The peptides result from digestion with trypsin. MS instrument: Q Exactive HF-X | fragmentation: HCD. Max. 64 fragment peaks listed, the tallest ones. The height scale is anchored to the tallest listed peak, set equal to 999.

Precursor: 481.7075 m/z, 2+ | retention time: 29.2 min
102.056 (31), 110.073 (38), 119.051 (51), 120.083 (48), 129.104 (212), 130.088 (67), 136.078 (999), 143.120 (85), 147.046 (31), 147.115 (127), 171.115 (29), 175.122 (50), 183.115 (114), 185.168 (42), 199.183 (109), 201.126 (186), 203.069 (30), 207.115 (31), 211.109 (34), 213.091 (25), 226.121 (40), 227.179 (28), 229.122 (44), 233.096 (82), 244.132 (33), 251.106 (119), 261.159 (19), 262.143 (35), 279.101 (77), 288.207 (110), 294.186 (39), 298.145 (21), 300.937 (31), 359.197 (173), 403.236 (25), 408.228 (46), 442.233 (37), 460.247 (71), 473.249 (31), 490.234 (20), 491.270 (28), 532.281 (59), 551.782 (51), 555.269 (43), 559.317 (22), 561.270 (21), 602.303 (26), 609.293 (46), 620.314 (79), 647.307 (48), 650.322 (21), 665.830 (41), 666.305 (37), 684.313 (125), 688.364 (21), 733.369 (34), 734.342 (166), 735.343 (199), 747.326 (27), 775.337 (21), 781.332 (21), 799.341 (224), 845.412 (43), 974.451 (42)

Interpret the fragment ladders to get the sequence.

The 2+ precursor at m/z 481.7075 corresponds to a neutral mass of 961.400 Da.

The y series goes from the C-terminus, and its starting value is water plus a proton (19.018):
y1 147.115: +128.097 = K
y2 294.186: +147.071 = F
y3 408.228: +114.042 = N
y4 555.269: +147.041 = M(+15.99)
y5 684.313: +129.044 = E
y6 799.341: +115.028 = D
What remains between the final y ion and the whole peptide (MH+)? 163.07 = Y

Assigned peptide YDEM[Oxidation]NFK, theoretical mass 961.385 Da.

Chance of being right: 99%
Fragment ions:
  102.056 immonium E
  120.083 immonium F
  129.104 y1-18
  130.088 y1-17
  136.078 immonium Y
  147.115 y1
  251.106 a2
  279.101 b2
  294.186 y2
  408.228 y3
  491.270 y4-64
  555.269 y4
  620.314 y5-64
  666.305 y5-18
  684.313 y5
  735.343 y6-64
  781.332 y6-18
  799.341 y6